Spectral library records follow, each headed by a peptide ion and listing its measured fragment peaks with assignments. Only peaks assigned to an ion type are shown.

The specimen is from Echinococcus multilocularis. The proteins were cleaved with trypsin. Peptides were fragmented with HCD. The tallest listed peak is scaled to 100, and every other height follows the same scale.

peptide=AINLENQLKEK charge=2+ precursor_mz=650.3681
101.07 6 immonium Q
102.06 7 immonium E
129.10 42 y1-H2O
130.09 11 y1-NH3
147.11 17 y1
157.13 100 a2
185.13 37 b2
200.14 25 int IN-CO
228.13 21 int IN
242.19 4 int LK
243.11 10 int NQ
258.15 19 y2-H2O
276.15 11 y2
299.17 38 b3
354.14 6 int ENQ-H2O
356.19 4 int NQL
357.18 6 int NLE
372.15 4 int ENQ
386.24 4 y3-H2O
404.25 14 y3
412.25 4 b4
485.24 6 int LENQ
501.29 6 y8++
517.34 11 y4
549.79 4 y9-NH3++
558.31 16 y9++
759.44 24 y6
870.47 6 y7-H2O
888.48 31 y7
1001.56 16 y8
1098.59 9 y9-NH3
1115.61 27 y9
Certainty: 99%